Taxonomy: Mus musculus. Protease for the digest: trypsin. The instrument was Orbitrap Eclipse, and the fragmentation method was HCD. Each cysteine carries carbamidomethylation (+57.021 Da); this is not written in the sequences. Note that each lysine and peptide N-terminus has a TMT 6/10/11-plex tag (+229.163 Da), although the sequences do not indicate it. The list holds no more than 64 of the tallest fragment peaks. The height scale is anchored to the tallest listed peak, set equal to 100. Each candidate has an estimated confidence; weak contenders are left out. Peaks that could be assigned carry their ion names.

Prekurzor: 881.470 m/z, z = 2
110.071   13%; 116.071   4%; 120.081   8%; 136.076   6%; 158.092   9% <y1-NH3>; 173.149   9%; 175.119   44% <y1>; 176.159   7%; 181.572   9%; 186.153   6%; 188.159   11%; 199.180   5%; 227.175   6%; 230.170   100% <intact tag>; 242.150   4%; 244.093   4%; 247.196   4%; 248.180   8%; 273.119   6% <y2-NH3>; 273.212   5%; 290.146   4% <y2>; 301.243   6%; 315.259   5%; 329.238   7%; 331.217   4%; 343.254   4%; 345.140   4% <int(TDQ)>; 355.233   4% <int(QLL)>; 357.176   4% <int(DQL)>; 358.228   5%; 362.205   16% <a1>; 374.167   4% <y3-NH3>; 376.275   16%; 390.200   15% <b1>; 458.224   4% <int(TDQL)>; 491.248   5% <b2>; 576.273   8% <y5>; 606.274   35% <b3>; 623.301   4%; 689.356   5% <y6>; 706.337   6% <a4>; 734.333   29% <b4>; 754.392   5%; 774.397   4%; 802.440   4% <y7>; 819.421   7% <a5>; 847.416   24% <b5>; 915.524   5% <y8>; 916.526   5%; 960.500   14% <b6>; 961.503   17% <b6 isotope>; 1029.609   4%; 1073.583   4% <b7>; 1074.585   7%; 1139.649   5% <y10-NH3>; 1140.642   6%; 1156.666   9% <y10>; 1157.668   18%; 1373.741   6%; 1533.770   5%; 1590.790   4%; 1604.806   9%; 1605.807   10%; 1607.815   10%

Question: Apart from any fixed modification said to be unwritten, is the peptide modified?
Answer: Modifications to report: none.

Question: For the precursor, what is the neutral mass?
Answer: The m/z less the proton mass (1.00728), all multiplied by 2, is 1760.925 Da.

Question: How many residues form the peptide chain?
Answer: Its length is 13 residues.

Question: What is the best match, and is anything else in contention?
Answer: CTDQLLLLGQTDR (confidence 99%)

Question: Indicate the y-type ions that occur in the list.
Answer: y1, y2, y5, y6, y7, y8 and y10.

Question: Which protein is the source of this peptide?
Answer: WD repeat-containing protein 11 (Wdr11, Q8K1X1), residues 999 to 1011.

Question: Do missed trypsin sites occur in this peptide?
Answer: Zero missed sites.